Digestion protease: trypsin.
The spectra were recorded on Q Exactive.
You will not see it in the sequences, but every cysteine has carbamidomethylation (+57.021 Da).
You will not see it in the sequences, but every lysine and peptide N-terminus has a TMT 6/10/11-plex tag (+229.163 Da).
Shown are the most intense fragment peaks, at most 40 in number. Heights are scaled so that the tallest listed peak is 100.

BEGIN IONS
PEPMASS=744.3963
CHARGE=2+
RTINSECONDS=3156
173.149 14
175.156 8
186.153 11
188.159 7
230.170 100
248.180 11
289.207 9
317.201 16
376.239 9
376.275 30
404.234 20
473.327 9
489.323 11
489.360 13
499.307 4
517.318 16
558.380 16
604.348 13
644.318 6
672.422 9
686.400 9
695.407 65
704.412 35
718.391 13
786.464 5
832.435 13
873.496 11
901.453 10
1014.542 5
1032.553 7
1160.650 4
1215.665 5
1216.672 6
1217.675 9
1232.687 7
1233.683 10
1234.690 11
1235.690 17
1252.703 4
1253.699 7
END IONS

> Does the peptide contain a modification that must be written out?
Yes, as follows: phosphorylation on S7.

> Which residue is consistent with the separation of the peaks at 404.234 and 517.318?
Observed 113.084, residue mass 113.084, matched to leucine or isoleucine (L/I).

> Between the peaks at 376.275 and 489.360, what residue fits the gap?
The interval measures 113.085 and matches leucine or isoleucine (L/I), residue mass 113.084.

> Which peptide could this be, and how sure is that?
SSLSNNS[+79.9663]LK 99%

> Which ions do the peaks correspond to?
230.170: intact tag
289.207: a1
317.201: b1
376.239: a2
376.275: y1
404.234: b2
489.323: a3
489.360: y2
499.307: b3-H2O
517.318: b3
558.380: y3-H3PO4
604.348: b4
672.422: y4-H3PO4
695.407: parent-H3PO4++
718.391: b5
786.464: y5-H3PO4
832.435: b6
873.496: y6-H3PO4
901.453: b7-H3PO4
1014.542: b8-H3PO4

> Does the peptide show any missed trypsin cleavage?
No.

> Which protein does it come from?
Ankyrin repeat domain-containing protein 50 (ANKRD50, Q9ULJ7), residues 1177 to 1185.